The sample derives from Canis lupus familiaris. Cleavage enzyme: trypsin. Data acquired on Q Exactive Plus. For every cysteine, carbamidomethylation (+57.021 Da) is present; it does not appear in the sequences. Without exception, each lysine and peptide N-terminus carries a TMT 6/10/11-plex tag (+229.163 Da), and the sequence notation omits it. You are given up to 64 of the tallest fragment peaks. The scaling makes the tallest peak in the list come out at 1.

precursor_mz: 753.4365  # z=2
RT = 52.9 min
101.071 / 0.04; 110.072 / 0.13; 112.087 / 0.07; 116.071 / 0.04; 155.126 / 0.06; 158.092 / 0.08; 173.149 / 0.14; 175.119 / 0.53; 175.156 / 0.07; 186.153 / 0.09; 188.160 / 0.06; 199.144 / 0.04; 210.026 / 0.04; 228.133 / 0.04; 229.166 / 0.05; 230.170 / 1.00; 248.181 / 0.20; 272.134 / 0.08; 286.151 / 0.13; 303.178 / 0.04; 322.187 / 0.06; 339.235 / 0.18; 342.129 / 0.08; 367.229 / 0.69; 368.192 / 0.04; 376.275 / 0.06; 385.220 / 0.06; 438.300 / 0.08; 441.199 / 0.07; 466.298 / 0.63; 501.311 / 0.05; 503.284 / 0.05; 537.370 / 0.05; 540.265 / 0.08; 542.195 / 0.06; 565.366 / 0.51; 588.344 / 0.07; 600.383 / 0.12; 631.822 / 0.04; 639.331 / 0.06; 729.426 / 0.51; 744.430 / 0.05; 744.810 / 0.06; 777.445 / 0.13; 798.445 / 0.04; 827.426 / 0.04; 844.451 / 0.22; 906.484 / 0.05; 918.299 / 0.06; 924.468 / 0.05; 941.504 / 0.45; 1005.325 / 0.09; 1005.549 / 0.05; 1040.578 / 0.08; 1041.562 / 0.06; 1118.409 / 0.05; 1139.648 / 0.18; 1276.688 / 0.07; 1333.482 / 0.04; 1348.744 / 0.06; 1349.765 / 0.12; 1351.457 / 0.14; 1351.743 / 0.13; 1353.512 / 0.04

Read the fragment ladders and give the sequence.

The neutral mass is 1504.858 Da for the 2+ precursor at m/z 753.4365.

Starting from water plus a proton (19.018), the y series reads from the C-terminus:
y1 175.119: +156.101 = R
y2 303.178: +128.059 = Q
y4 501.311: +198.133 = tentatively V + V
y5 600.383: +99.072 = V
y6 729.426: +129.043 = E
y7 844.451: +115.025 = tentatively D
y8 941.504: +97.053 = P
y9 1040.578: +99.074 = V
y10 1139.648: +99.070 = V
Whole peptide (MH+) minus the last y ion: 366.22 = H with the terminal +229.16

With a proton (1.007) as the starting point, the b ladder from the N-terminus reads:
b1 367.229: +366.222 = H with the terminal +229.16
b2 466.298: +99.069 = V
b3 565.366: +99.068 = V
b5 777.445: +212.079 = a gap (could be D + P, in either order)
b6 906.484: +129.039 = E
b7 1005.549: +99.065 = V

Putting the steps together: HVVP[115.025 Da]EV[198.133 Da]QR. This is not a full sequence.

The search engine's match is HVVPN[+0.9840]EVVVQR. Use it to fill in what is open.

N[+0.9840] weighs 115.027, for the gap of 115.025.
VV weighs 198.137, for the gap of 198.133.
The whole peptide comes to 1504.856 Da, against 1504.858 measured.

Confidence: 99%
Assigned peaks:
101.071 immonium Q
110.072 immonium H
112.087 immonium R-NH3
158.092 y1-NH3
175.119 y1
199.144 int. VV
228.133 int. VQ
230.170 whole tag
286.151 y2-NH3
303.178 y2
339.235 a1
342.129 int. PN[+0.9840]E
367.229 b1
385.220 y3-NH3
438.300 a2
441.199 int. VPN[+0.9840]E
466.298 b2
501.311 y4
503.284 b7++
537.370 a3
540.265 int. PN[+0.9840]EVV
565.366 b3
600.383 y5
639.331 int. PN[+0.9840]EVVV
729.426 y6
744.430 precursor-H2O++
777.445 b5
827.426 y7-NH3
844.451 y7
906.484 b6
924.468 y8-NH3
941.504 y8
1005.549 b7
1040.578 y9
1139.648 y10